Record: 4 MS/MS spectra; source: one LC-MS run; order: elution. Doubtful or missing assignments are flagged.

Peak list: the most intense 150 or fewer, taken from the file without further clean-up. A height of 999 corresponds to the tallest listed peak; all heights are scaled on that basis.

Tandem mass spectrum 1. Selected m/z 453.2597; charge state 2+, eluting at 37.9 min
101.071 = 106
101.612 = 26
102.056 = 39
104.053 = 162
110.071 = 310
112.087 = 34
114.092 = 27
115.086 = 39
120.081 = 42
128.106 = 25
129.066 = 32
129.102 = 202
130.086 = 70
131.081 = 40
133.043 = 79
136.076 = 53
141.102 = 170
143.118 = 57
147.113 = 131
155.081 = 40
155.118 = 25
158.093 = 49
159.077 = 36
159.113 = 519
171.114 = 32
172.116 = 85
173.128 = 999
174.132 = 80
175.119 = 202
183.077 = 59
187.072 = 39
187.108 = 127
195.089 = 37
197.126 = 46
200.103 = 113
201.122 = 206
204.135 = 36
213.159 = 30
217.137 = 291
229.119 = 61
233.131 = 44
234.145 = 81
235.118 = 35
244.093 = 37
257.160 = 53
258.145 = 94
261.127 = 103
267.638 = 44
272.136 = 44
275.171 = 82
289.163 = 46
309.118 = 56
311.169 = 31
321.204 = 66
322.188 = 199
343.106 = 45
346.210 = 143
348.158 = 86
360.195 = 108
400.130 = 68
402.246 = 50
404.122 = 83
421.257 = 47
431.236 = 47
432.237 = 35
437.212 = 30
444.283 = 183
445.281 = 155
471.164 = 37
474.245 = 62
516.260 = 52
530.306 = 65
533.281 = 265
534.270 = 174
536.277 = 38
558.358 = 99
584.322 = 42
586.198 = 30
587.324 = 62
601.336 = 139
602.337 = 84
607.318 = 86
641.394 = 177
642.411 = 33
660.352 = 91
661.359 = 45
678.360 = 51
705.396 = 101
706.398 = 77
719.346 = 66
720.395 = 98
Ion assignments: y1 = 147.113 | y2 = 275.171 | y3 = 346.210 | y5 = 558.358 | y6 = 705.396 | b2 = 201.122 | b3 = 348.158 | y1-H2O = 129.102 | y1-NH3 = 130.086 | y2-H2O = 257.160 | y2-NH3 = 258.145 | y6-CH4SO = 641.394 | a2 = 173.128 | precursor-CH4SO 2+ = 421.257 | internal M[Oxidation]LV = 360.195 | immonium Q = 101.071 | immonium M = 104.053 | a2 iso1 = 174.132 | y6 iso1 = 706.398
Hits:
* SIM[Oxidation]LVAQK - very high
Modified residues: oxidation on M3
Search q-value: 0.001
Protein's organism: Cupriavidus metallidurans

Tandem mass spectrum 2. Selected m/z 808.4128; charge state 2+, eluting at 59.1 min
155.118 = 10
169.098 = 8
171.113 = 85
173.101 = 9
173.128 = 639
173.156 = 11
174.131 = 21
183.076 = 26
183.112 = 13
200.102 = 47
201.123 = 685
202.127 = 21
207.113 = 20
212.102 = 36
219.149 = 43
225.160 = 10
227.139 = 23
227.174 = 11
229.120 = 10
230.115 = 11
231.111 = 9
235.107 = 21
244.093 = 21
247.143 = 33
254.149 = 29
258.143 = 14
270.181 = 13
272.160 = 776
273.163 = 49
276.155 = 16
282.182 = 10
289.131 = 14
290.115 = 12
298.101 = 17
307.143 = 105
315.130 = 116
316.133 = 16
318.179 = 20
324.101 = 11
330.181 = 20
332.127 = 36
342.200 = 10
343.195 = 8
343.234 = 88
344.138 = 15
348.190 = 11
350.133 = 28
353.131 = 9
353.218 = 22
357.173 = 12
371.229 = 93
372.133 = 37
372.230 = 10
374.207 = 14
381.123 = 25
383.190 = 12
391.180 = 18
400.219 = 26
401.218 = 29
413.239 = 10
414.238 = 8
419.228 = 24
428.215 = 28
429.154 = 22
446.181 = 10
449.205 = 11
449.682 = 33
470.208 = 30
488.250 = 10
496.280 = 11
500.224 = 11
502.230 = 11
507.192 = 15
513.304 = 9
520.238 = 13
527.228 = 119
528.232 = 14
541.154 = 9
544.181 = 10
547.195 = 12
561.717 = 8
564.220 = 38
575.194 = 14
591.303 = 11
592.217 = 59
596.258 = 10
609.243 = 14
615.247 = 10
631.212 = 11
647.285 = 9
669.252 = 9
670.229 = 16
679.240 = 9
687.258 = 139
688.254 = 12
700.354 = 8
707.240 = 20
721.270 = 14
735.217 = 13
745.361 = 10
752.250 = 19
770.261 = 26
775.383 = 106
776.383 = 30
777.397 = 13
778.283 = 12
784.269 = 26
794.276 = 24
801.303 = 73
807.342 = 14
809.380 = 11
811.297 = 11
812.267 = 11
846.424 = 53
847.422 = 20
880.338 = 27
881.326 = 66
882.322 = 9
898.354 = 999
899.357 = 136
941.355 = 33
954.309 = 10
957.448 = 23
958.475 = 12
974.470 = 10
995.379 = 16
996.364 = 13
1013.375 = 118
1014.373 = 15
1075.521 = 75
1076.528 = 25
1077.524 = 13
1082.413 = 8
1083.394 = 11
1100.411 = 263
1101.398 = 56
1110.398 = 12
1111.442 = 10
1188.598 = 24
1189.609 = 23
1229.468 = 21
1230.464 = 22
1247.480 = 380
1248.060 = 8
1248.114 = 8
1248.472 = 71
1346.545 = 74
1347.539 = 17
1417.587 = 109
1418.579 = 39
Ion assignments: y2 = 276.155 | y3 = 391.180 | y5 = 591.303 | y7 = 775.383 | y8 = 846.424 | y9 = 974.470 | y10 = 1075.521 | y11 = 1188.598 | b2 = 200.102 | b3 = 315.130 | b4 = 428.215 | y2-H2O = 258.143 | y9-NH3 = 957.448 | y13-NH3 2+ = 700.354 | b2-NH3 = 183.076 | b3-NH3 = 298.101 | a4 = 400.219 | b3 iso1 = 316.133 | y7 iso1 = 776.383 | y8 iso1 = 847.422 | y10 iso1 = 1076.528 | y10 iso2 = 1077.524 | y11 iso1 = 1189.609
Hits:
* AQDLLTQAPSTVDEK - high
Modified residues: none
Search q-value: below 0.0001
Protein's organism: Cupriavidus metallidurans
Probable second peptide in the scan: TVAVFSDPNC[Carbamidomethyl]GYC[Carbamidomethyl]K (2+, m/z 809.36): b2 = 201.123 | b3 = 272.160 | y2 = 307.143 | b4 = 371.229 | y3 = 470.208 | y4 = 527.228 | y5 = 687.258 | y6 = 801.303 | y7 = 898.354 | y8 = 1013.375 | y9 = 1100.411 | y10 = 1247.480 | y11 = 1346.545 | y12 = 1417.587

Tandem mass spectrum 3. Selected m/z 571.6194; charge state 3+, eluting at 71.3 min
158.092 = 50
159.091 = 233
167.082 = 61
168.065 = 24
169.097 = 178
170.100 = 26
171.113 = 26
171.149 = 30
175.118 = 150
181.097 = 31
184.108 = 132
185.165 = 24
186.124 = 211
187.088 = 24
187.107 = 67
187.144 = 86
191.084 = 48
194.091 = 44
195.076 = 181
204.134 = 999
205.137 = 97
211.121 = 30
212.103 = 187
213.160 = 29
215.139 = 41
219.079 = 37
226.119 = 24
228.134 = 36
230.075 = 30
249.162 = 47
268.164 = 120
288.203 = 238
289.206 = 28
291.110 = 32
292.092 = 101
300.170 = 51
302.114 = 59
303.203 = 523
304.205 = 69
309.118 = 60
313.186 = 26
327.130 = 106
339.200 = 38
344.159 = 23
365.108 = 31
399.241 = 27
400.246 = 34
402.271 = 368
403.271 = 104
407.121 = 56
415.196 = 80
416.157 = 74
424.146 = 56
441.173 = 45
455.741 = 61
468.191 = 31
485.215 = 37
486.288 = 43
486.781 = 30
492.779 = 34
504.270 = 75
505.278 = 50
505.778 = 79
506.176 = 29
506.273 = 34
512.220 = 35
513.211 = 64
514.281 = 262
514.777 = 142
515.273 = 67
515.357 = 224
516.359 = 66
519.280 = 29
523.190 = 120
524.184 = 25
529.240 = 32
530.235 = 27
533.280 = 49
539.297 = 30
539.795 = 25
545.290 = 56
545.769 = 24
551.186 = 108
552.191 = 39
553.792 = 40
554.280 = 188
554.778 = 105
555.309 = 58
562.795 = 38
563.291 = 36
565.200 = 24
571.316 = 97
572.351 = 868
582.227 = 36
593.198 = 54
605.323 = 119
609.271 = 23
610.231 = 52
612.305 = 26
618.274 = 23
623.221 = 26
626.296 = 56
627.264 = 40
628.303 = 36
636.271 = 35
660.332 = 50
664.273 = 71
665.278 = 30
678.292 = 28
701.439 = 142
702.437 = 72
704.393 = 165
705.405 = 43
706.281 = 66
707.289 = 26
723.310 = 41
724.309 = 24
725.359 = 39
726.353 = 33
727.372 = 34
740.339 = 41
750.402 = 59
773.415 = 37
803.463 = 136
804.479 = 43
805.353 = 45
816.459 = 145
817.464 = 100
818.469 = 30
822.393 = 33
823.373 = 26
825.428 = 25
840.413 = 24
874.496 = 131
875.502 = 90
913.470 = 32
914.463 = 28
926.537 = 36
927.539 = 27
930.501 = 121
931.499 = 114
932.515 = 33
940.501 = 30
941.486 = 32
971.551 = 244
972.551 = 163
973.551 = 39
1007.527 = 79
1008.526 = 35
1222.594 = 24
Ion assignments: y1 = 175.118 | y6 = 660.332 | y7 = 773.415 | y8 2+ = 455.741 | y9 = 1007.527 | y9 2+ = 504.270 | y1-NH3 = 158.092 | y9 iso1 = 1008.526
Hits:
* MAATLM[Oxidation]APHIDAAVER - moderate
* M[Oxidation]AATLMAPHIDAAVER - very low
The doubt is over which residue is modified.
Protein's organism: Cupriavidus metallidurans

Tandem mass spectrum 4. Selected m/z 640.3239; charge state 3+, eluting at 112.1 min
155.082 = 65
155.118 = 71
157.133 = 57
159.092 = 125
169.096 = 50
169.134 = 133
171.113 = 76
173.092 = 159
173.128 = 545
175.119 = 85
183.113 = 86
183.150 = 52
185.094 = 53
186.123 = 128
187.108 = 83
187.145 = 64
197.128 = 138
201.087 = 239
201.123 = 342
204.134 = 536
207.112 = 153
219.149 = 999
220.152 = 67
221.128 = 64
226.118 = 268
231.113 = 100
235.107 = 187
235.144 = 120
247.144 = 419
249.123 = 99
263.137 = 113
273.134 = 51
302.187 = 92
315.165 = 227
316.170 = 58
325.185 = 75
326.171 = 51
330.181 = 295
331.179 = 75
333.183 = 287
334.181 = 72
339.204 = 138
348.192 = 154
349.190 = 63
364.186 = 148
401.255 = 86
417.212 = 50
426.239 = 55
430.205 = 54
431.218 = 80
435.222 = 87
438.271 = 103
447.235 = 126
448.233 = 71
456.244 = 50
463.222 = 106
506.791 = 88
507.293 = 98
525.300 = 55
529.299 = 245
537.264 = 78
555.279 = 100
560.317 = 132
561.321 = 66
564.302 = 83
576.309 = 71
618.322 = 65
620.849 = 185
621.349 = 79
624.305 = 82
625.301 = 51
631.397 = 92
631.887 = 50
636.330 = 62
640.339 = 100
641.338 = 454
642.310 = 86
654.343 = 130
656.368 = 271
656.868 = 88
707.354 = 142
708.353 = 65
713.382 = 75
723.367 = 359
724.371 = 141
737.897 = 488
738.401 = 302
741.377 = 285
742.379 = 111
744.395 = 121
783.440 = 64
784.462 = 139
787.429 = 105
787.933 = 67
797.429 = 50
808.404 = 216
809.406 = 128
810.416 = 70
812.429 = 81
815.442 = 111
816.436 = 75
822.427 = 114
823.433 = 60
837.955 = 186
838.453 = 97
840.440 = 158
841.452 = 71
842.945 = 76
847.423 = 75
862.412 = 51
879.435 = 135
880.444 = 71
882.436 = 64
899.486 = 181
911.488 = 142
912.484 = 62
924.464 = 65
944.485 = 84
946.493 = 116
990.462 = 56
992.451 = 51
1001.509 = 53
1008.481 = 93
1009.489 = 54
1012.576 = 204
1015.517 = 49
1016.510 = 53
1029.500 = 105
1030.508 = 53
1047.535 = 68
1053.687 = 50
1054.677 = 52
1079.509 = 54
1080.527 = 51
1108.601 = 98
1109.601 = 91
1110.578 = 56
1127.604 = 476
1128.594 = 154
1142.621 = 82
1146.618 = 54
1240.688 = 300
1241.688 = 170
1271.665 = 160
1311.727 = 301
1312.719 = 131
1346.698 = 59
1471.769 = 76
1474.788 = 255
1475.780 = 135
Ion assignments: y3 = 447.235 | y4 = 560.317 | y5 = 707.354 | y6 = 808.404 | y7 = 879.435 | y8 = 1008.481 | y9 = 1079.509 | b2 = 197.128 | b3 = 325.185 | b4 = 438.271 | b5 = 525.300 | b6 = 654.343 | b7 = 741.377 | b8 = 840.440 | b9 = 911.488 | y3-NH3 = 430.205 | y7-CH4SO = 815.442 | y7-NH3 = 862.412 | y7-H2O 2+ = 431.218 | y8-CH4SO = 944.485 | y8-H2O = 990.462 | y9-CH4SO = 1015.517 | y11-H2O 2+ = 624.305 | b5-H2O = 507.293 | b6-H2O = 636.330 | b7-H2O = 723.367 | b8-H2O = 822.427 | a2 = 169.134 | a7 = 713.382 | immonium W = 159.092 | y4 iso1 = 561.321 | y5 iso1 = 708.353 | b7-H2O iso1 = 724.371 | b7 iso1 = 742.379 | y6 iso1 = 809.406 | y6 iso2 = 810.416 | b8-H2O iso1 = 823.433 | y7 iso1 = 880.444 | b9 iso1 = 912.484 | y8 iso1 = 1009.489
Hits:
* VPQLSESVAEATM[Oxidation]LNWK - very high
Modified residues: oxidation on M13
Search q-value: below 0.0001
Protein's organism: Cupriavidus metallidurans

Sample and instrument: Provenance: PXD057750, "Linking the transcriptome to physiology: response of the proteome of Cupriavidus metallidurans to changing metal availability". The biological material was derived from Cupriavidus metallidurans CH34. Sample details: medium: Tris-buffered mineral salt medium with sodium gluconate. Proteins were proteolysed with trypsin. Fragmentation by HCD; spectra measured on Orbitrap Exploris 480.